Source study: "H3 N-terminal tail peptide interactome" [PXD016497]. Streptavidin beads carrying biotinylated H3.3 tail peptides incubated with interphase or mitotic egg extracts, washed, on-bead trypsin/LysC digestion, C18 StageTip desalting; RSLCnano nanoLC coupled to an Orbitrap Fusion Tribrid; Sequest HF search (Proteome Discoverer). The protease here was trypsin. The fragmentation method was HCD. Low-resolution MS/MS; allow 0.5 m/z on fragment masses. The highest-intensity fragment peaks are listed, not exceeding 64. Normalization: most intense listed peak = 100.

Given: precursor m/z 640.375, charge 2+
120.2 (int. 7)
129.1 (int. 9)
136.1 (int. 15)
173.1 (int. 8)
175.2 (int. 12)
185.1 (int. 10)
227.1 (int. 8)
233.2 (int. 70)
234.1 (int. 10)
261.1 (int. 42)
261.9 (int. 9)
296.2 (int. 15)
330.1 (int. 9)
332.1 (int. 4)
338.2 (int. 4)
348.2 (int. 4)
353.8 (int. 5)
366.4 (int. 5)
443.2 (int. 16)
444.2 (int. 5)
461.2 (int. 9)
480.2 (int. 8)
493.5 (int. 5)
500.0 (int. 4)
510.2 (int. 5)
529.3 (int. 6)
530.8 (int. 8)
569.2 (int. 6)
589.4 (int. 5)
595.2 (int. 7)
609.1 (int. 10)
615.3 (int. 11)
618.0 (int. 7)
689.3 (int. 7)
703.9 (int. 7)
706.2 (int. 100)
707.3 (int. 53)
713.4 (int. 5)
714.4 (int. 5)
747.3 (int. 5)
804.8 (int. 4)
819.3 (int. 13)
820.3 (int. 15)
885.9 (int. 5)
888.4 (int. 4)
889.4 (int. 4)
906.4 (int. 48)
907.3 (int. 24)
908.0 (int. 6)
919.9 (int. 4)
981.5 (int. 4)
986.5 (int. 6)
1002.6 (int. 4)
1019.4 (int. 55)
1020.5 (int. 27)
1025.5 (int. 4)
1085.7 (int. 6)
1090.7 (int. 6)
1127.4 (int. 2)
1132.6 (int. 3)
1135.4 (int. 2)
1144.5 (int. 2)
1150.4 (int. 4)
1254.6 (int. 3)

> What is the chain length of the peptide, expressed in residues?
The peptide has 11 residues.

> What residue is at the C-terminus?
Arginine [R].

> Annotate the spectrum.
  175.2 y1
  609.1 y5
  706.2 y6
  353.8 y6 2+
  819.3 y7
  906.4 y8
  1019.4 y9
  510.2 y9 2+
  1132.6 y10
  261.1 b2
  461.2 b4
  296.2 y5-H2O 2+
  689.3 y6-NH3
  1002.6 y9-NH3
  443.2 b4-H2O
  233.2 a2
  444.2 b4-H2O iso1
  707.3 y6 iso1
  907.3 y8 iso1
  1020.5 y9 iso1

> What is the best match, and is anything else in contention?
1. FILSLPSFTVR (high)

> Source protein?
Proteasome subunit beta (psmb2.L, Q6GQ40), residues 171 to 181.

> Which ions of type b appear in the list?
b2 and b4.